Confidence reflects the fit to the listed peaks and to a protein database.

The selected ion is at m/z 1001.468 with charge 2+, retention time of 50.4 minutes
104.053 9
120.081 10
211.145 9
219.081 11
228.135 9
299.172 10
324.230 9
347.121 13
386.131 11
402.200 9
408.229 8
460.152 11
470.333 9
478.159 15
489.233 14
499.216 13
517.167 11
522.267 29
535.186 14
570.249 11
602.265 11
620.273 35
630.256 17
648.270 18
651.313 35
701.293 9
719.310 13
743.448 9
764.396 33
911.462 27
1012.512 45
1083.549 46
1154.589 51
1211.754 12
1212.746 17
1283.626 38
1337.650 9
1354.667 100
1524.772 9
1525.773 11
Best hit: MSGSDGIAEAATFIENNFK
Estimated probability: 0.99
Modified residues: none; Chemical formula: C86H132N22O31S; Matched intensity: 81%; Bonds covered: 13 of 18; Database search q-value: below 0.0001; Protein match: Peptidase M28 (Celly_2073, F0REB9); Residues: 53-71; Precursor neutral mass: 2000.921 Da
Fragment ions: 1354.67 [y12], 1154.59 [y10], 1083.55 [y9], 1012.51 [y8], 1283.63 [y11], 620.27 [a7], 651.31 [y5], 764.40 [y6], 522.27 [y4], 911.46 [y7], 648.27 [b7], 630.26 [b7-H2O], 478.16 [b5], 535.19 [b6], 347.12 [int(SGSD)], 719.31 [b8], 1525.77 [y14 M+1], 460.15 [b5-H2O], 219.08 [b2], 517.17 [b6-H2O], 120.08 [F immonium], 701.29 [b8-H2O], 104.05 [M immonium], 1524.77 [y14], 1337.65 [y12-NH3], 408.23 [y3]

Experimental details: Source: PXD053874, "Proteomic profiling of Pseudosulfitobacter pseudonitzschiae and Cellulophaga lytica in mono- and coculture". The study covers Cellulophaga lytica and Pseudosulfitobacter pseudonitzschiae. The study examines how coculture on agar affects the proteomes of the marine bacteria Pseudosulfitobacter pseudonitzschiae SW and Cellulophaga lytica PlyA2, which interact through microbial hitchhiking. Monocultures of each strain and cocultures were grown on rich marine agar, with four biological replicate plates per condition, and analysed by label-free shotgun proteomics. Sample details: material: cells from agar colonies; medium: RMAR agar (1.2% agar). Digested with trypsin. Run on Orbitrap Exploris 480, fragmented with HCD.